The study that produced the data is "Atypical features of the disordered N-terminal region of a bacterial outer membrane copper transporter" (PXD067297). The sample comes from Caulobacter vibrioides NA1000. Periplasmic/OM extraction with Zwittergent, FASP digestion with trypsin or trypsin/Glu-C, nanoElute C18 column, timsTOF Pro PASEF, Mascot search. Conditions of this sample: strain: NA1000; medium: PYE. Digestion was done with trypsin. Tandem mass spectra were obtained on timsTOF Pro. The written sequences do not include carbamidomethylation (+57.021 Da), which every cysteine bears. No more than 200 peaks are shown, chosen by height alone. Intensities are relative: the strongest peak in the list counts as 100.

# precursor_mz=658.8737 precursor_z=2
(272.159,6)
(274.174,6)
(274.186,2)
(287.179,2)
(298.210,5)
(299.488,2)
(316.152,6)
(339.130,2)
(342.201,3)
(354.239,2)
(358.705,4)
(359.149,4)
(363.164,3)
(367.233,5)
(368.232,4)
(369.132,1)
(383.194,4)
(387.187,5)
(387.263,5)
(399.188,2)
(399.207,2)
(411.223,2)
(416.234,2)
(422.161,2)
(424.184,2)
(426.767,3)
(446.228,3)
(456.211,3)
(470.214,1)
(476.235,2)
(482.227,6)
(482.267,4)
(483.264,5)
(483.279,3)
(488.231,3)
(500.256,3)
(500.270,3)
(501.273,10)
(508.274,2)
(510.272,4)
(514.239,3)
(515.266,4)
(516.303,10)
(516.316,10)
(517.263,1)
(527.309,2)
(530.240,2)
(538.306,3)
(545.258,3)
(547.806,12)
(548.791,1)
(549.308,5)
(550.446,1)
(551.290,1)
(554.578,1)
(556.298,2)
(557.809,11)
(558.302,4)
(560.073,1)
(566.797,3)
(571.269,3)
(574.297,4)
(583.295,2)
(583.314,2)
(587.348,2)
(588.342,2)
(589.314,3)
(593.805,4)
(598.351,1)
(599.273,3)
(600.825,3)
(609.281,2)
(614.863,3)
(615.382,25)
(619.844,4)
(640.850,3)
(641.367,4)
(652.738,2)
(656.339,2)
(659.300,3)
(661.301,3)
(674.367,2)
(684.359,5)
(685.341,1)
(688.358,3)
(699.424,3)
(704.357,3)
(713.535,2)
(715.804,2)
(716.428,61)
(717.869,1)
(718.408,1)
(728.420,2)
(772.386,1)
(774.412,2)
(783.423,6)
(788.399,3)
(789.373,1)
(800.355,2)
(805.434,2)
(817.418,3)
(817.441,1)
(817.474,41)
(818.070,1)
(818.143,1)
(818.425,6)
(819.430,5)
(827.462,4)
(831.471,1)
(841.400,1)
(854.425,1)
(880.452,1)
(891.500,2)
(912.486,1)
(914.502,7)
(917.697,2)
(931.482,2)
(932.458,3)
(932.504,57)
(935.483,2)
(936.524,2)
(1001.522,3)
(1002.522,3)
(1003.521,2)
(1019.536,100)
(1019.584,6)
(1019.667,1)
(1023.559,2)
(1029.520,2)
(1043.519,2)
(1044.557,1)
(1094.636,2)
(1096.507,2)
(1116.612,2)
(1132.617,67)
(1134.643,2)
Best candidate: ALLSDTTVEIVR
Conf.: 0.99
Not ruled out: nothing close
Formula: C57H101N15O20; Explained intensity: 58%; Backbone bonds with an ion: 8 of 11; Organism: Caulobacter vibrioides; Stretches of unproven order: A1-L2, E9-I10, V11-R12
Peaks accounted for:
274.186 → y2
298.210 → b3
316.152 → int LSD
342.201 → int VEI
367.233 → b4-H2O
500.270 → b5
510.272 → y9(2+)
516.316 → y4
557.809 → y10-H2O(2+)
558.302 → y10-NH3(2+)
583.314 → b6-H2O
598.351 → y5-NH3
615.382 → y5
684.359 → b7-H2O
716.428 → y6
783.423 → b8-H2O
817.474 → y7
914.502 → y8-H2O
932.504 → y8
1001.522 → y9-H2O
1002.522 → y9-H2O+i
1003.521 → y9-H2O+2i
1019.536 → y9
1132.617 → y10